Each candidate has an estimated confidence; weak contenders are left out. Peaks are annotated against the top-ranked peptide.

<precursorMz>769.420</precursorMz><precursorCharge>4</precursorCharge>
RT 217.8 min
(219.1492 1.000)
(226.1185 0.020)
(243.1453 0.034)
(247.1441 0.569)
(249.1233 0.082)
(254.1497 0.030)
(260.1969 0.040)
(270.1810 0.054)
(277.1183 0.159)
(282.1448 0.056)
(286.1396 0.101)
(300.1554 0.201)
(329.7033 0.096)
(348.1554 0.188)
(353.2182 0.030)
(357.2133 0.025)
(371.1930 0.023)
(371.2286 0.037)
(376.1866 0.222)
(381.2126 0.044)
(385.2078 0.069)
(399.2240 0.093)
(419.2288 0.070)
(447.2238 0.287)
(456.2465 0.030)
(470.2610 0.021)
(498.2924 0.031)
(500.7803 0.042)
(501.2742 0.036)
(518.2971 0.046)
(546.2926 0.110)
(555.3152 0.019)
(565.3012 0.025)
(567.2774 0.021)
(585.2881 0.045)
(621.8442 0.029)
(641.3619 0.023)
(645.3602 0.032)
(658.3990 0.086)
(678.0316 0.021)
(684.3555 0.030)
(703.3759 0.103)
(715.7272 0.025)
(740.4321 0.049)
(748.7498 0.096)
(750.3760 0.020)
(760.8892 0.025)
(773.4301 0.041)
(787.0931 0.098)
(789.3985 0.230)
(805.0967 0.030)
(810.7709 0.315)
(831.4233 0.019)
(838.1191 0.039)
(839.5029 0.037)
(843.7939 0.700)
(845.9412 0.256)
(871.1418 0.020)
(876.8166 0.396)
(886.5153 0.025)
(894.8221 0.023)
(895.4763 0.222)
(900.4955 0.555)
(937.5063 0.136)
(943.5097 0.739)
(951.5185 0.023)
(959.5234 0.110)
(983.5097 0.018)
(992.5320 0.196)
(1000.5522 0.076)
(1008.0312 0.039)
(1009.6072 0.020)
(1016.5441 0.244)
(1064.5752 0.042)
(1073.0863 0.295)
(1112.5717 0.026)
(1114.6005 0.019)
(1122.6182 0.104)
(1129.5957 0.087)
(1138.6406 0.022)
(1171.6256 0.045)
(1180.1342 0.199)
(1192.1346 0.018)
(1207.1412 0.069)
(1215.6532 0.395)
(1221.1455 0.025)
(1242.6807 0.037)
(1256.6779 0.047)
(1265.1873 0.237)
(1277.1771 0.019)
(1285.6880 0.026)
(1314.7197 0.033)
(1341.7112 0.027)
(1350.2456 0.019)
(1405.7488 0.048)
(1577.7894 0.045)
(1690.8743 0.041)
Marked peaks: a2 219.1492 | int NK 243.1453 | b2 247.1441 | int FE-CO 249.1233 | y2 260.1969 | int AVV 270.1810 | int FE 277.1183 | int EAV-H2O 282.1448 | int VAD 286.1396 | int EAV 300.1554 | y5^2+ 329.7033 | int FEA 348.1554 | y3-NH3 371.2286 | b3 376.1866 | int VVAD 385.2078 | int EAVV 399.2240 | a4 419.2288 | b4 447.2238 | int IENL 470.2610 | y8^2+ 500.7803 | a5 518.2971 | b5 546.2926 | y9^2+ 565.3012 | y10^2+ 621.8442 | b6 645.3602 | y5 658.3990 | y17^3+ 678.0316 | y11^2+ 703.3759 | y18^3+ 715.7272 | b14-H2O^2+ 740.4321 | y19^3+ 748.7498 | y12^2+ 760.8892 | y6 773.4301 | y20^3+ 787.0931 | y13^2+ 789.3985 | y21^3+ 810.7709 | b8 831.4233 | y22^3+ 843.7939 | y14^2+ 845.9412 | y23^3+ 876.8166 | y7 886.5153 | y15^2+ 895.4763 | y24^3+ 900.4955 | y25^3+ 943.5097 | y16^2+ 959.5234 | y26^3+ 992.5320 | y8 1000.5522 | y17-NH3^2+ 1008.0312 | y17^2+ 1016.5441 | y18-NH3^2+ 1064.5752 | y18^2+ 1073.0863 | y9-NH3 1112.5717 | y19^2+ 1122.6182 | y9 1129.5957 | y20-NH3^2+ 1171.6256 | y20^2+ 1180.1342 | y21-NH3^2+ 1207.1412 | y21^2+ 1215.6532 | y10 1242.6807 | y22-NH3^2+ 1256.6779 | y22^2+ 1265.1873 | y23^2+ 1314.7197 | y24^2+ 1350.2456 | y11 1405.7488 | y13 1577.7894 | y14 1690.8743
Proposed peptides:
1. VFEAVVADVLNKVLGDYIENLDRNQLK (99%)
Mods: none; Chemical formula: C138H224N36O43; Monoisotopic mass: 3073.6448 Da; Backbone bonds with an ion: 23 of 26; Protein: Intermembrane lipid transfer protein Vps13 (Vps13, A1Z713); Position in protein: 2-28; Protein's organism: Drosophila melanogaster; Observed mass: 3073.651 Da; Order not fixed by the main ion series: R23-Q25, L26-K27

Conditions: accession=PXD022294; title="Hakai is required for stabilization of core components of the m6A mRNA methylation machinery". The sample was prepared from Drosophila melanogaster. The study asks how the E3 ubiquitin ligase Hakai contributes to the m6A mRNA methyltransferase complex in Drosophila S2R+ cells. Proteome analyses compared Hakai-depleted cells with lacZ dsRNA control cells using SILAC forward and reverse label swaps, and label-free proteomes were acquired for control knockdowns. Cleaved with trypsin. The measurements used Q Exactive Plus as the mass spectrometer and HCD for fragmentation.